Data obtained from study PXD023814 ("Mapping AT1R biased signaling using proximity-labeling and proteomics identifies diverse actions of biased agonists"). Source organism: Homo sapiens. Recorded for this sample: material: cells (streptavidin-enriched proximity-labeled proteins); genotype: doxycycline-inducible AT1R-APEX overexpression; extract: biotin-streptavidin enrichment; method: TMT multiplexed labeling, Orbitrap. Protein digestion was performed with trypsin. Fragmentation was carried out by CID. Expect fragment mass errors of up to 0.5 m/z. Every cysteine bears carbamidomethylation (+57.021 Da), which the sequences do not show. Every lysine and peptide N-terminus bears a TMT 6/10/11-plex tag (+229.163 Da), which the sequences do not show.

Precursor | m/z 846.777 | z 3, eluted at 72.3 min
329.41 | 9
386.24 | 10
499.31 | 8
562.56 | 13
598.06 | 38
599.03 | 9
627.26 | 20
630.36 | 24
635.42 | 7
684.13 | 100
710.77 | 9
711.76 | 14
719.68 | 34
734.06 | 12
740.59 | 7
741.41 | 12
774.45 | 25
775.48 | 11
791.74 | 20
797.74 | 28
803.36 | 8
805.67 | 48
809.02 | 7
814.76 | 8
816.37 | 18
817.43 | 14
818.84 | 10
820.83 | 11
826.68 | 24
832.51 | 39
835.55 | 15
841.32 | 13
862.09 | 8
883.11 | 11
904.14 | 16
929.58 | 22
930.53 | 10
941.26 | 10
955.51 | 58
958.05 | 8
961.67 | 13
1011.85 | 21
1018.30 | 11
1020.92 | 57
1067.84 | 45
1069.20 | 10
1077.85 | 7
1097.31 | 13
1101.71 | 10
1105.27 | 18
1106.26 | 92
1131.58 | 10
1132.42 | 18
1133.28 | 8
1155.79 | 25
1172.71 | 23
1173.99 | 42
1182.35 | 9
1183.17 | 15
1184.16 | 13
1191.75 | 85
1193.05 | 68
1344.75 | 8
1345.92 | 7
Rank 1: no confident match
Observed mass: 2537.309 Da